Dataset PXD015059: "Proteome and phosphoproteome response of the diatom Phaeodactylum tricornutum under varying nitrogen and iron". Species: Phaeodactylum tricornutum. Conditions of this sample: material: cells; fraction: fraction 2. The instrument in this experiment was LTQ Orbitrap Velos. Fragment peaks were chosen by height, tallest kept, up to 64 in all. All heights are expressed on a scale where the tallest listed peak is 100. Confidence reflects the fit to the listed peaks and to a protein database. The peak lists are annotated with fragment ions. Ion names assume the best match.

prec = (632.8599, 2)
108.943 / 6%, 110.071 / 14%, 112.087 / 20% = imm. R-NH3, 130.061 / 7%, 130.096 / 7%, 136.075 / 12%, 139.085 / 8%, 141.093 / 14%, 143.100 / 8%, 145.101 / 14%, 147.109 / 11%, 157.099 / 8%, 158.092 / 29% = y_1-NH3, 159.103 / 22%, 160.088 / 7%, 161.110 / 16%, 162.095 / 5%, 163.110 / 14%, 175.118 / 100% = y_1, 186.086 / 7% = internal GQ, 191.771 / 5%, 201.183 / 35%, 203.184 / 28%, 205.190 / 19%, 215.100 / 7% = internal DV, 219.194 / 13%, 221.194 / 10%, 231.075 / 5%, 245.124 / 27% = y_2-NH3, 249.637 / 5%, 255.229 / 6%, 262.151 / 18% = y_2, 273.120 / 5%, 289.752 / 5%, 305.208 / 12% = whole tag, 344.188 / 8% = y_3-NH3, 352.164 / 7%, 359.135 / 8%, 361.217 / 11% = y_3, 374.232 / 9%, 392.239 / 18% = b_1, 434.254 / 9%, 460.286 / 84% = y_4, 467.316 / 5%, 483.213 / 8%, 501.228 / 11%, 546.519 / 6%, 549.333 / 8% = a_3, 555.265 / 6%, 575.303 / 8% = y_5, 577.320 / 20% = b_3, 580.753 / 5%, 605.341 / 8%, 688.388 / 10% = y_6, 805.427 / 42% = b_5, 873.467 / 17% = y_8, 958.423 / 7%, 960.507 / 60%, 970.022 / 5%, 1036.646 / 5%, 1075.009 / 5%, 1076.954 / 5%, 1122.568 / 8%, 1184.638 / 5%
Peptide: [+304.2054]-SGQLDVVSR
Conf.: very high
Other possibilities: none close
PTMs: an iTRAQ 8-plex tag on the N-terminus; Precursor error: -2.9 ppm; Explained intensity: 47%